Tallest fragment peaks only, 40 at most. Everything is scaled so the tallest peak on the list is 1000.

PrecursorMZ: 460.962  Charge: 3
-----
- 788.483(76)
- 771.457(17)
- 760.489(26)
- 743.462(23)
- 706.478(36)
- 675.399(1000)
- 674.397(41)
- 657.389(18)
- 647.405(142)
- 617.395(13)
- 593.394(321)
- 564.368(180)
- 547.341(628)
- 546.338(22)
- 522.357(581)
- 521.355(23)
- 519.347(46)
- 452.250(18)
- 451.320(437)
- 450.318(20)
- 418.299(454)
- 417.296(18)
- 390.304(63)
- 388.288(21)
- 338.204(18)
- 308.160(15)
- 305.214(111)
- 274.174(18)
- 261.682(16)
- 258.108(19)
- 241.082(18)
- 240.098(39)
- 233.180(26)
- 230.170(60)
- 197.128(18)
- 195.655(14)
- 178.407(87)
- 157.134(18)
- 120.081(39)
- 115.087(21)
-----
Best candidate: [TMTpro]-LEQLAAK[TMTpro]
Confidence in the match: 99%
Formula: C50[13C]14H111N11[15N]4O17; Monoisotopic mass: 1379.8633 Da; Matched intensity: 85%; Backbone bonds with an ion: 6 of 6; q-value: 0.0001; Neutral mass: 1379.864 Da
Annotation: 240.10 (int EQ-H2O); 258.11 (int EQ); 261.68 (y2^2+); 305.21 (tag ion); 390.30 (a1); 418.30 (b1); 451.32 (y1); 519.35 (a2); 522.36 (y2); 547.34 (b2); 593.39 (y3); 647.41 (a3); 657.39 (b3-H2O); 675.40 (b3); 706.48 (y4); 760.49 (a4); 771.46 (b4-NH3); 788.48 (b4)

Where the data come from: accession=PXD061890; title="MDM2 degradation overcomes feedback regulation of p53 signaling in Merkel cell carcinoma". Species of origin: Homo sapiens. Protease for the digest: trypsin. Instrument and fragmentation method: Orbitrap Fusion Lumos, HCD.